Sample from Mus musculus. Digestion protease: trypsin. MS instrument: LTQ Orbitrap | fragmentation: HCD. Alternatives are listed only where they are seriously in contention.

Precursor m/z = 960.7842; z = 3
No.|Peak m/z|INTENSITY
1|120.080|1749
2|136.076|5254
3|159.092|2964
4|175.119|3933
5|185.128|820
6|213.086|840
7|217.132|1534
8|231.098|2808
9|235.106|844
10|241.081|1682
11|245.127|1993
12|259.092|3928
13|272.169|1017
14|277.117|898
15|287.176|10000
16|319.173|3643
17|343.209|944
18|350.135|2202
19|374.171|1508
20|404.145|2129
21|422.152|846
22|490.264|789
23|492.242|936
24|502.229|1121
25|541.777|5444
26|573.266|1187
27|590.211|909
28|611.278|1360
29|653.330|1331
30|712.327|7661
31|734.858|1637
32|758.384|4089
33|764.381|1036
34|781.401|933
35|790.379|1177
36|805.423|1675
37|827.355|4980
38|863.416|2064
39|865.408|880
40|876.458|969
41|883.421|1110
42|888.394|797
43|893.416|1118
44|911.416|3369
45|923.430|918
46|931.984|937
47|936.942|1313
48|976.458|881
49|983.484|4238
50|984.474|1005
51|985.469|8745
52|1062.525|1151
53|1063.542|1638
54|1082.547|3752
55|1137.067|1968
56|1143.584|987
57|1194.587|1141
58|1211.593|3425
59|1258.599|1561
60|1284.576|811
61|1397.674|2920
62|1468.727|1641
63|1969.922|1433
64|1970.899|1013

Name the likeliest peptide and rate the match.
EEYADFK(me2)PFEQAWEVK(me2)DTYEGSR
Match probability: 0.90

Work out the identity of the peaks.
y1 (175.119); y3 (319.173); y5 (611.278); y6 (712.327); y7 (827.355); y8 (983.484); y8^2+ (492.242); y9 (1082.547); y9^2+ (541.777); y10 (1211.593); y11 (1397.674); y12 (1468.727); y12^2+ (734.858); y14^2+ (863.416); y15^2+ (936.942); y16 (1969.922); y16^2+ (985.469); y17^2+ (1063.542); y18^2+ (1137.067); y19^2+ (1194.587); b2 (259.092); b3 (422.152); b7 (911.416); b10 (1284.576); y2-17 (245.127); y13-17^2+ (790.379); y16-18^2+ (976.458); b2-18 (241.081); b3-18 (404.145); b5-18 (590.211); b7-18 (893.416); a2 (231.098); a7 (883.421); int YA (235.106); int FE (277.117); int YAD (350.135); int PFE (374.171); int ADFK(me2) (490.264); int PFEQ (502.229); int PFEQA (573.266); Imm-F (120.080); Imm-Y (136.076); Imm-W (159.092)

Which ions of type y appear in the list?
y1, y3, y5, y6, y7, y8, y9, y10, y11, y12, y14, y15, y16, y17, y18 and y19.

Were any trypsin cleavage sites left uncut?
None were missed.